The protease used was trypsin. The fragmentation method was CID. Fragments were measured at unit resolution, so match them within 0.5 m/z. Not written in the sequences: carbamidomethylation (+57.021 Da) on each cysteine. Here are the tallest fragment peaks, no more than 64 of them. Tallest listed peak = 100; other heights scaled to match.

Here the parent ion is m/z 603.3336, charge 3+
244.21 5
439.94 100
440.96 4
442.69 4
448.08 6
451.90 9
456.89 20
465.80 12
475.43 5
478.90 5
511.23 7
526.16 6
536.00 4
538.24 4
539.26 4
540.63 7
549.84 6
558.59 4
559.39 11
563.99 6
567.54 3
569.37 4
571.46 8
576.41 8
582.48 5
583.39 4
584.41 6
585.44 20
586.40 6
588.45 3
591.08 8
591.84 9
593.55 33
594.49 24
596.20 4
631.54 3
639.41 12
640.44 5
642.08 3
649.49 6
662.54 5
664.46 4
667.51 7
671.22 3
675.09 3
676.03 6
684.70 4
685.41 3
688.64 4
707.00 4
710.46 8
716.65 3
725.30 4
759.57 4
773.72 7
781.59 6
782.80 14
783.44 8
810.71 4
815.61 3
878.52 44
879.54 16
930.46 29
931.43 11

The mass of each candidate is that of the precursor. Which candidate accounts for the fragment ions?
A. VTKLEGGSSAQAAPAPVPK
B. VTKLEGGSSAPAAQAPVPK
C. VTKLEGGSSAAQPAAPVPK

Best fit: B
In terms of matched b and y ions, the counts are 14 for A, 19 for B and 15 for C.

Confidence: 0.99
Fragment annotation: y(2) (244.21), y(9) 2+ (439.94), b(10)-H2O 2+ (456.89), b(10) 2+ (465.80), y(10) 2+ (475.43), b(12) 2+ (549.84), b(5) (571.46), b(13)-H2O 2+ (576.41), b(13) 2+ (585.44), y(6) (639.41), y(6) M+1 (640.44), b(14) 2+ (649.49), b(7) (685.41), y(7) (710.46), b(17) 2+ (782.80), y(9) (878.52), y(9) M+1 (879.54), b(10) (930.46), b(10) M+1 (931.43)